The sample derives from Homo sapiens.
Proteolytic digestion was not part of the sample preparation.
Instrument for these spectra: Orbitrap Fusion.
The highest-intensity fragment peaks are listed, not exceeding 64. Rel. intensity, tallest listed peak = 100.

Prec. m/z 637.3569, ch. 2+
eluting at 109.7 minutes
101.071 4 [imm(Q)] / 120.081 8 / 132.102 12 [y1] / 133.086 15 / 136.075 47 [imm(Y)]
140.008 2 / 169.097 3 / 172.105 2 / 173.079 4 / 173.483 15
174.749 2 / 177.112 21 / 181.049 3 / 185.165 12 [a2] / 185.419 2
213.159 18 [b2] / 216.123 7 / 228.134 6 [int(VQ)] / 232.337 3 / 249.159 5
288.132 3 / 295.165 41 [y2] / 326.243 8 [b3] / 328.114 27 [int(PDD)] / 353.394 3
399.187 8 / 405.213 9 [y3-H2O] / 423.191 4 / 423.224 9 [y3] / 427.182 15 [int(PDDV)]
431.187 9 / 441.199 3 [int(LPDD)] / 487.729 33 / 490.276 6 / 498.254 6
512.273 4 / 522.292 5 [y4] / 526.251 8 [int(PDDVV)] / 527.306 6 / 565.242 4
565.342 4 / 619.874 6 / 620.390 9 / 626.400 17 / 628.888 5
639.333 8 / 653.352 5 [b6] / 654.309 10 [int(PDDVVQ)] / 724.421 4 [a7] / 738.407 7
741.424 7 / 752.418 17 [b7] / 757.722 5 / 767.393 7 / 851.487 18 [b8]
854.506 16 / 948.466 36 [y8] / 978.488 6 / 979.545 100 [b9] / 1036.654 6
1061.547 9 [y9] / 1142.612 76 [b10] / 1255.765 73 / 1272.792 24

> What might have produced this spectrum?
* LVLPDDVVQYI	99%

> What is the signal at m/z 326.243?
m/z 326.243 is assigned as b3, that is, the first 3 residues (LVL), charge 1+.

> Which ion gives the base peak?
m/z 979.545 = b9; the first 9 residues (LVLPDDVVQ), charge 1+.